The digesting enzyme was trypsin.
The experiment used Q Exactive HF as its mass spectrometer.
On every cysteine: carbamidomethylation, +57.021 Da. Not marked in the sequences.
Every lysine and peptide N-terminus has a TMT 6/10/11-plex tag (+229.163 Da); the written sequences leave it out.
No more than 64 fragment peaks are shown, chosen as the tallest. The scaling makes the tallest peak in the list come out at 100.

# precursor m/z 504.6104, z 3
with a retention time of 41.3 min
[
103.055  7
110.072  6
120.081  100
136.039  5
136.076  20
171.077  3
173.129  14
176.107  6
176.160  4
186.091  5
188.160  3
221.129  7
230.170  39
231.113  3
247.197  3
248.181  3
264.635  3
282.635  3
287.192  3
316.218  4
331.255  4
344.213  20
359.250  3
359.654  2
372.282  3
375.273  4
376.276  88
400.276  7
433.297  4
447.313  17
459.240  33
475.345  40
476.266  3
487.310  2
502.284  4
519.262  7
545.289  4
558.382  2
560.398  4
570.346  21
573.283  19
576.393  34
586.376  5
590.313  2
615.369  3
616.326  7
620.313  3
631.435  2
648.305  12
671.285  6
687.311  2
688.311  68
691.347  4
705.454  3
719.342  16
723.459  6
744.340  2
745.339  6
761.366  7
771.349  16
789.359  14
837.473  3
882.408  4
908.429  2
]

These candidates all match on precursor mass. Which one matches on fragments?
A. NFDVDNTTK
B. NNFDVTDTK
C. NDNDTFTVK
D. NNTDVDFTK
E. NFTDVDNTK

Answer: C
Matched b and y ion counts: 2 for A, 2 for B, 9 for C, 2 for D and 2 for E.

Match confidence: 0.99
Matched peaks:
376.276  y1 +K
475.345  y2 +V
576.393  y3 +T
723.459  y4 +F
344.213  b1 +N
459.240  b2 +D
573.283  b3 +N
688.311  b4 +D
789.359  b5 +T
359.250  y1-NH3
558.382  y3-H2O
705.454  y4-H2O
671.285  b4-NH3
771.349  b5-H2O
316.218  a1
545.289  a3
761.366  a5
120.081  imm F
230.170  whole tag
Probably co-isolated: SSDEAYAIAK, 3+, precursor 504.95. Ions: y2 447.313, b3 519.262, y3 560.398, y4 631.435, b4 648.305, b5 719.342, b6 882.408